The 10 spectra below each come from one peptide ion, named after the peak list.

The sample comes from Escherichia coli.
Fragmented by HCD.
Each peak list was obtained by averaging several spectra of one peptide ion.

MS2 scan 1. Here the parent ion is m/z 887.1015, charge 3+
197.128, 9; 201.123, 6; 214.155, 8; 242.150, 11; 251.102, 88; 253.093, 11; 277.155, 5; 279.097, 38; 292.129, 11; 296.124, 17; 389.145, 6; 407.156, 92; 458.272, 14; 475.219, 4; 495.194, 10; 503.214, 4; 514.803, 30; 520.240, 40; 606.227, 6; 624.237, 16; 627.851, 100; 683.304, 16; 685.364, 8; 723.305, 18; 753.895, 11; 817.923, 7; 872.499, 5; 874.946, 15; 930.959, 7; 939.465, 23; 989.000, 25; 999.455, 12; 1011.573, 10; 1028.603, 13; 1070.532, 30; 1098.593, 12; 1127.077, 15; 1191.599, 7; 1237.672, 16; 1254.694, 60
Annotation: y4 (458.272) | y9 (1028.603) | y9^2 (514.803) | y11 +PE (1254.694) | y11^2 (627.851) | y12^2 +D (685.364) | y13^2 +H (753.895) | y14^2 +Q (817.923) | y15^2 +N (874.946) | y16^2 +E (939.465) | y17^2 +V (989.000) | y18^2 +Y (1070.532) | y19^2 +L (1127.077) | b2 +DY (279.097) | b3 +Q (407.156) | b4 +L (520.240) | b5 +Y (683.304) | y9-NH3 (1011.573) | y11-NH3 (1237.672) | y16-NH3^2 (930.959) | b3-H2O (389.145) | b4-NH3 (503.214) | a2 (251.102) | internal-PV (197.128) | internal-QL-CO (214.155) | internal-QL (242.150) | internal-HD (253.093) | internal-LY (277.155) | internal-YQ (292.129) | internal-NQHD (495.194)
Proposed peptide: DYQLYVENQHDPEPAVFRPVSR
Match probability: 99%

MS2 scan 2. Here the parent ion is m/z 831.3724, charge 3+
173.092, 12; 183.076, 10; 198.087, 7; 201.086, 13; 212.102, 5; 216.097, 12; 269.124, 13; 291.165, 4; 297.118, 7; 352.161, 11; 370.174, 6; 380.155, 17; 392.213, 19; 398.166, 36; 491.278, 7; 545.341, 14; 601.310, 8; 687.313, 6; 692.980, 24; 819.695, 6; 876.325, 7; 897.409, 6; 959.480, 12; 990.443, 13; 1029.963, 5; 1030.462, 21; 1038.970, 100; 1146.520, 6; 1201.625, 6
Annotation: y3 +GSK (291.165) | y4 +T (392.213) | y5 +V (491.278) | y9 (959.480) | y11 +NK (1201.625) | y11^2 (601.310) | y16^2 (897.409) | y18^2 +GE (990.443) | y19^2 +P (1038.970) | y22^2 +GGT (1146.520) | b2 +EA (201.086) | y19-H2O^2 (1029.963) | y19-NH3^2 (1030.462) | b2-H2O (183.076) | b4-H2O (297.118) | b5-H2O (398.166) | a2 (173.092) | internal-GGT-H2O (198.087) | internal-GGT (216.097)
Proposed peptide: EAGGTPGENMTMDNKETTHVTGSK
Match probability: 90%

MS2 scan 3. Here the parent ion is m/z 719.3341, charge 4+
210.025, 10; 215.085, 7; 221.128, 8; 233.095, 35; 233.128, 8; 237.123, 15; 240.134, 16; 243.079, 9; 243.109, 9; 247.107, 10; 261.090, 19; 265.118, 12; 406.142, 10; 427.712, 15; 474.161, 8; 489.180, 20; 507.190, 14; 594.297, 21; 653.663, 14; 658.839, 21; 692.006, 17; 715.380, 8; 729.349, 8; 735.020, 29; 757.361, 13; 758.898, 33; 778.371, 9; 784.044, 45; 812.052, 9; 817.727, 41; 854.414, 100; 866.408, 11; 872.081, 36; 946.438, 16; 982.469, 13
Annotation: y9 (946.438) | y12^2 +TLR (658.839) | y13^2 +L (715.380) | y14^2 +S (758.898) | y18^3 (653.663) | y19^3 +D (692.006) | y20^3 +E (735.020) | y21^3 +F (784.044) | y22^3 +T (817.727) | y23^3 +Y (872.081) | b2 +EM (261.090) | b2-H2O (243.079) | b3-H2O (406.142) | b4-H2O (507.190) | a2 (233.095) | internal-YT-CO (237.123) | internal-YT-H2O (247.107) | internal-YT (265.118)
Proposed peptide: EMYTFEDRNGDSLTLRPEGTAGC[Carbamidomethyl]VR
Match probability: 90%

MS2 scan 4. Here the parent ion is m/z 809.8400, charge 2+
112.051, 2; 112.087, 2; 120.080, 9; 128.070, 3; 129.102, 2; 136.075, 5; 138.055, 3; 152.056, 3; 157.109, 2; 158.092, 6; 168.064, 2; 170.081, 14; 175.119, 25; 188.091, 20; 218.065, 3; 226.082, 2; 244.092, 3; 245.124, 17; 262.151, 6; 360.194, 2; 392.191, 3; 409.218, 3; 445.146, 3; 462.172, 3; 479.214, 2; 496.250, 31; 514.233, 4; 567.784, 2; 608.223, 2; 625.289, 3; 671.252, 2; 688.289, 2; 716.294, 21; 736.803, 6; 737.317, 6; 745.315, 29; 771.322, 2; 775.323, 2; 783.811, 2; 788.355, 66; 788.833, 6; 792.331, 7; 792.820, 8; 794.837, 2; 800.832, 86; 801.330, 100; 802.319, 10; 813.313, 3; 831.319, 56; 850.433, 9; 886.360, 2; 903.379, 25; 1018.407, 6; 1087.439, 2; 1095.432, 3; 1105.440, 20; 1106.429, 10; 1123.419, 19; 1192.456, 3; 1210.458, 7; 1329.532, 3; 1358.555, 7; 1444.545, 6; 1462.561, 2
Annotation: y1 +R (175.119) | y2 +S (262.151) | y3 +F (409.218) | y4 +S (496.250) | y5 +E (625.289) | y6 +Y (788.355) | y7 +D (903.379) | y8 +D (1018.407) | y9 +S (1105.440) | y11^2 +NR (688.289) | y12^2 +N (745.315) | b2 +EN (244.092) | b4 +NR (514.233) | b6 +SD (716.294) | b7 +D (831.319) | b9 +YE (1123.419) | b10 +S (1210.458) | b12 +FS (1444.545) | y1-H2O (157.109) | y1-NH3 (158.092) | y2-NH3 (245.124) | y3-NH3 (392.191) | y6-NH3 (771.322) | y7-NH3 (886.360) | y9-H2O (1087.439) | y11-NH3 (1358.555) | y12-NH3^2 (736.803) | b2-H2O (226.082) | b7-H2O (813.313) | b10-H2O (1192.456) | a9 (1095.432) | precursor-H2O^2 (800.832) | precursor-NH3^2 (801.330) | immonium R-NH3 (112.087) | immonium F (120.080) | immonium Y (136.075) | y12-NH3^2 M+1 (737.317) | y9 M+1 (1106.429)
Proposed peptide: ENNRSDDYESFSR
Match probability: 99%

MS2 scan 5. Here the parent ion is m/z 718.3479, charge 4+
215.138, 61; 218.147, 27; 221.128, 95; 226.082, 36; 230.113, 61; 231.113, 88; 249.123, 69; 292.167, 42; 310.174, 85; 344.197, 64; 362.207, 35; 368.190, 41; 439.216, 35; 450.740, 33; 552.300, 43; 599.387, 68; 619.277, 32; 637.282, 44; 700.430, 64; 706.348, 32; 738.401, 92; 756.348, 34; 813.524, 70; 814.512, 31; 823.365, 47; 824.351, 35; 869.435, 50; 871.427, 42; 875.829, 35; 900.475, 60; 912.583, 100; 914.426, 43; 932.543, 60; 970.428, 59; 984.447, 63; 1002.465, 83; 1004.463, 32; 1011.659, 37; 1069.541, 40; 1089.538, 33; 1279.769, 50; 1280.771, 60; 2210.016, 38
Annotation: y2 +YK (310.174) | y3 +E (439.216) | y4 +I (552.300) | y6 +SV (738.401) | y7 +M (869.435) | y9 +SL (1069.541) | b9 (1002.465) | y2-H2O (292.167) | b6-H2O (637.282) | b9-H2O (984.447) | a2 (215.138)
Proposed peptide: ELGMHSYLAVGQGSQNESLMSVIEYK
Match probability: 90%

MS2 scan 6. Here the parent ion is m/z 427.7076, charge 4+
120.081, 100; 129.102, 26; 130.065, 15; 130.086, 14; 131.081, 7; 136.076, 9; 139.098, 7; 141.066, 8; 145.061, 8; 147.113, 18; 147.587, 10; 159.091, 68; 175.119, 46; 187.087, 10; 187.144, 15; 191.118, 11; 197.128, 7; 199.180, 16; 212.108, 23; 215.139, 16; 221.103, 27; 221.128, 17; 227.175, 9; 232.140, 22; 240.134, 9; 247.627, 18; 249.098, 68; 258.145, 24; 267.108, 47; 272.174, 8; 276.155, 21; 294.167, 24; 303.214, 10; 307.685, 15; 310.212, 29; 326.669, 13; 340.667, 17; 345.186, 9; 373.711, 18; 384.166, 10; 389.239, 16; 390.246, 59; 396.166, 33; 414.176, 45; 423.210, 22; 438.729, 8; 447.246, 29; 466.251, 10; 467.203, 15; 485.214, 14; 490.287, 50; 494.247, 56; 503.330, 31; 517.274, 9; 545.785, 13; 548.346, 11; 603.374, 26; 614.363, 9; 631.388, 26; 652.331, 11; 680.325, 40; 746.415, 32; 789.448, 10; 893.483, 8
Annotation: y1 +R (175.119) | y2 +K (303.214) | y3 +S (390.246) | y4 +I (503.330) | y5 +Q (631.388) | y6 +D (746.415) | y6^2 (373.711) | y7 +F (893.483) | y7^2 (447.246) | b2 +EH (267.108) | b3 +F (414.176) | b4 +A (485.214) | y5-NH3 (614.363) | y5-NH3^2 (307.685) | y7-NH3^2 (438.729) | y9-H2O^2 (517.274) | y10-H2O^2 (545.785) | b2-H2O (249.098) | b3-H2O (396.166) | b4-H2O (467.203) | immonium F (120.081)
Proposed peptide: EHFAN[Deamidated]GGTFDQISKR
Match probability: 99%

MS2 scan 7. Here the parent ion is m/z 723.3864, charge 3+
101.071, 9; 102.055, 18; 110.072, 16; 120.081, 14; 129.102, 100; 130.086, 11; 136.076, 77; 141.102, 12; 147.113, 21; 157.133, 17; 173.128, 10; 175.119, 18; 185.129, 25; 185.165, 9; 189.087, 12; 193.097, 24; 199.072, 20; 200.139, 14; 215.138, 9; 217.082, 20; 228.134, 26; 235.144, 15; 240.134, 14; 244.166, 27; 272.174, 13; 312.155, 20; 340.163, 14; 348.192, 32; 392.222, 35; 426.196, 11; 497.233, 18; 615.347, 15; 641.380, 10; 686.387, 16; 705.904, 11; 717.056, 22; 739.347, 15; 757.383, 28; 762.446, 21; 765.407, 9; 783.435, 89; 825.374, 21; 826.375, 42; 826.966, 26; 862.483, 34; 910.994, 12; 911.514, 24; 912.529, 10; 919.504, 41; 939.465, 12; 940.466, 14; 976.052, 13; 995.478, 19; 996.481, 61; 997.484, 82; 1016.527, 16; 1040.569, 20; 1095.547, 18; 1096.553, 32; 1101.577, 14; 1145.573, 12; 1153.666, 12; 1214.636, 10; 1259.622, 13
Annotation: y1 +K (147.113) | y2 +P (244.166) | y6 (615.347) | y7 +A (686.387) | y8 +P (783.435) | y8^2 (392.222) | y10 +EK (1040.569) | y11 +I (1153.666) | y12^2 +K (641.380) | y13^2 +E (705.904) | y14^2 +L (762.446) | y15^2 +E (826.966) | b2 +ES (217.082) | y1-H2O (129.102) | y1-NH3 (130.086) | y17-H2O^2 (910.994) | b2-H2O (199.072) | b3-H2O (312.155) | b9-H2O (997.484) | a1 (102.055) | a2 (189.087)
Proposed peptide: ESLN[Deamidated]AELEKIEKPAGISNPK
Match probability: 99%

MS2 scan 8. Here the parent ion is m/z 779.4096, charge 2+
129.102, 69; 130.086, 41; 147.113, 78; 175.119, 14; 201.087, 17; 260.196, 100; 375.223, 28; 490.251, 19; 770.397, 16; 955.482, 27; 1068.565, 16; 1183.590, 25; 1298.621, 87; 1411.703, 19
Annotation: y1 +K (147.113) | y2 +L (260.196) | y3 +D (375.223) | y4 +D (490.251) | b2 +EA (201.087) | b9 (955.482) | b10 +I (1068.565) | b11 +D (1183.590) | b12 +D (1298.621) | b13 +L (1411.703) | y1-H2O (129.102) | y1-NH3 (130.086) | precursor-H2O^2 (770.397)
Proposed peptide: EAVAERDAIIDDLK
Match probability: 90%

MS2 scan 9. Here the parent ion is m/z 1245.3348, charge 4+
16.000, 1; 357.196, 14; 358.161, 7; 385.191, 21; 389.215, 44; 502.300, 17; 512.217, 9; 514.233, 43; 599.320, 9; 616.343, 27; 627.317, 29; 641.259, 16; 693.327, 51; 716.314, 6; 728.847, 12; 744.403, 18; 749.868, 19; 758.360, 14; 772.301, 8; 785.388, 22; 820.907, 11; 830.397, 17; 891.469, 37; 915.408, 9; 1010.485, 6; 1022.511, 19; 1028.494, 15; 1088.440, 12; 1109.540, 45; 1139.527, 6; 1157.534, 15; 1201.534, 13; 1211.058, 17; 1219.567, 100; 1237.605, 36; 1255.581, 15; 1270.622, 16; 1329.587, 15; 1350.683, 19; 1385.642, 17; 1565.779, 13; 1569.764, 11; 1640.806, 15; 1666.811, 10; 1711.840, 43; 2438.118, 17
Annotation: y4 (389.215) | y5 +L (502.300) | y6 +N (616.343) | y7 +Q (744.403) | y8 +F (891.469) | y9 +M (1022.511) | y10 +S (1109.540) | y11 +Q (1237.605) | y12 +L (1350.683) | y23^2 (1255.581) | b8 (915.408) | b9 +I (1028.494) | b10 +E (1157.534) | b11 +I (1270.622) | b12 +D (1385.642) | b12^2 (693.327) | b13^2 +L (749.868) | b14 +A (1569.764) | b14^2 (785.388) | b15 +A (1640.806) | b15^2 (820.907) | b16 +A (1711.840) | y6-NH3 (599.320) | y22-H2O^2 (1211.058) | b9-H2O (1010.485) | b10-H2O (1139.527) | internal-EID (358.161) | internal-PMGV (385.191) | internal-PPGME (512.217) | internal-PMGVE (514.233) | internal-PMGVEI (627.317) | internal-PPGMEE (641.259)
Proposed peptide: EGQLDDKEIEIDLAAAPMGVEIMAPPGMEEMTSQ[Deamidated]LQSMFQNLGGQK
Match probability: 90%

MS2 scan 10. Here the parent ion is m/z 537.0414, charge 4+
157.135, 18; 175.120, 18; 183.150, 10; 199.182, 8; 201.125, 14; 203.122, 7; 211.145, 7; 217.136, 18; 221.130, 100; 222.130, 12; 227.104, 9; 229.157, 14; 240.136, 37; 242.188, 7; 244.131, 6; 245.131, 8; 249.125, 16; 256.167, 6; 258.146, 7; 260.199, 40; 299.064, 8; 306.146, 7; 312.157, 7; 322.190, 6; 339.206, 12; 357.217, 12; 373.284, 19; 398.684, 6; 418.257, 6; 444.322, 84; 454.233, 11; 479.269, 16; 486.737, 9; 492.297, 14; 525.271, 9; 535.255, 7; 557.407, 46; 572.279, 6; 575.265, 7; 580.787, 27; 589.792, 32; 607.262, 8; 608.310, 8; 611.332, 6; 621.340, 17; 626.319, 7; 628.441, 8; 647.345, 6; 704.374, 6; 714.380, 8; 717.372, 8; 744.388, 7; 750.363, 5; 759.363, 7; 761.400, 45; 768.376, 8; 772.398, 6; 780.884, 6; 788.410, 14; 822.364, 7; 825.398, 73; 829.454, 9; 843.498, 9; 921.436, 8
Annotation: y2 +LK (260.199) | y3 +L (373.284) | y4 +A (444.322) | y5 +I (557.407) | y6 +A (628.441) | b2 +E[Glu->pyro-Glu]K (240.136) | b3 +V (339.206) | b4 +D (454.233) | b5 +A (525.271) | b6 +T (626.319) | b10^2 (580.787) | b13^2 +IN[Deamidated]E (759.363) | y2-H2O (242.188) | b6-H2O (608.310) | b10-NH3^2 (572.279) | b13-H2O^2 (750.363) | internal-AIA (256.167) | internal-KQYD (535.255)
Proposed peptide: E[Glu->pyro-Glu]KVDATKQYDIN[Deamidated]EAIALLK
Match probability: 99%